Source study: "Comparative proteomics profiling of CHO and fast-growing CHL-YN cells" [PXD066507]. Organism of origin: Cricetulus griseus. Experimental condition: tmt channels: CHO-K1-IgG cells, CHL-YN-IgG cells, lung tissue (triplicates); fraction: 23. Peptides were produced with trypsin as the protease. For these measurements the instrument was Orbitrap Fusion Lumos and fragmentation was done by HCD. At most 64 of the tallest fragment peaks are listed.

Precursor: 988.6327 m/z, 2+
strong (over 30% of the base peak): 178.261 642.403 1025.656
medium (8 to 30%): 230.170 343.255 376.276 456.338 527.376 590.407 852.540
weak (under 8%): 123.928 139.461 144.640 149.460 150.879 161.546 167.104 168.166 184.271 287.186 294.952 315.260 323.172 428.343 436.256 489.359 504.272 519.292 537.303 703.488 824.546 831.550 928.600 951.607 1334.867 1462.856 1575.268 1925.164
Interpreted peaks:
ion	m/z
y1	376.276
y2	489.359
y3	590.407
y4	703.488
y5	831.550
y6	928.600
y7	1025.656
y10	1334.867
b1	343.255
b2	456.338
b3	527.376
b4	642.403
b6	852.540
b7	951.607
a1	315.260
a2	428.343
a6	824.546
internal PPQ	323.172
internal PPQL	436.256
internal PPQLT	537.303
tag ion	230.170
ID: (tmt)-LLADPLVPPQLTIK(tmt) (high, 99%)
Mods: a TMT 6/10/11-plex tag on the N-terminus and a TMT 6/10/11-plex tag on K14; Chemical formula: C88[13C]8H164N18[15N]2O23; Monoisotopic mass: 1975.2487 Da; Precursor error: +1.1 ppm; Bond coverage: 12 of 13; Measured neutral mass: 1975.251 Da